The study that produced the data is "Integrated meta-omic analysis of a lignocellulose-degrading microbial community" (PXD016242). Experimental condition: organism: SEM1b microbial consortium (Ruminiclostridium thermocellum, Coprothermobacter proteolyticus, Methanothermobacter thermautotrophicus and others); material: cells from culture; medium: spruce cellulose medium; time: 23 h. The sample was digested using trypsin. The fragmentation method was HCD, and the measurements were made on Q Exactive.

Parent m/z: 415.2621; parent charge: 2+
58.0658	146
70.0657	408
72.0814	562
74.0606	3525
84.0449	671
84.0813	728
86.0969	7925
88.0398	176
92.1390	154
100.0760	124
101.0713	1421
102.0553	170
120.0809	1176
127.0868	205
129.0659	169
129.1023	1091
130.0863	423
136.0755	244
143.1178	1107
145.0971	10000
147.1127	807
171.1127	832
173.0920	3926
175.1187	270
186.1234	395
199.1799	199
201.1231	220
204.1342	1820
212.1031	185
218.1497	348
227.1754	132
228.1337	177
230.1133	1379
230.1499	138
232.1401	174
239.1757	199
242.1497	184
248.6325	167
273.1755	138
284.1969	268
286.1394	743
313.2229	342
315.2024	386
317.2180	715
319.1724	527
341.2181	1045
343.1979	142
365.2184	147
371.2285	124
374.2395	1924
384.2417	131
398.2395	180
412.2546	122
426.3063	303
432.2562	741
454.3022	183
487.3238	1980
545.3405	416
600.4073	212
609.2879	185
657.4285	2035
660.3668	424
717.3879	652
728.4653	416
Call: TAGLVLGAK [very strong, 98%]
Modified residues: none
Chemical formula: C37H68N10O11
Monoisotopic mass: 828.5069 Da
Matched intensity: 73%
Backbone bonds with an ion: 6 of 8
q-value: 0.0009
Protein: Phosphotransacetylase (Anamo_1856, I4BYT5)
Location: 267-275
Species: Acetomicrobium mobile
Measured neutral mass: 828.510 Da
Ions assigned: 72.08 -> immonium V, 74.06 -> a1, 84.08 -> immonium K-NH3, 86.10 -> immonium L/I, 101.07 -> int(AG-CO), 129.07 -> int(AG), 129.10 -> y1-H2O, 130.09 -> y1-NH3, 143.12 -> int(GL-CO), 145.10 -> a2, 147.11 -> y1, 171.11 -> int(GL), 173.09 -> b2, 201.12 -> y2-NH3, 212.10 -> b3-H2O, 218.15 -> y2, 230.11 -> b3, 242.15 -> int(AGL), 315.20 -> a4, 341.22 -> int(AGLV), 343.20 -> b4, 371.23 -> y4-NH3, 487.32 -> y5, 600.41 -> y6, 657.43 -> y7, 728.47 -> y8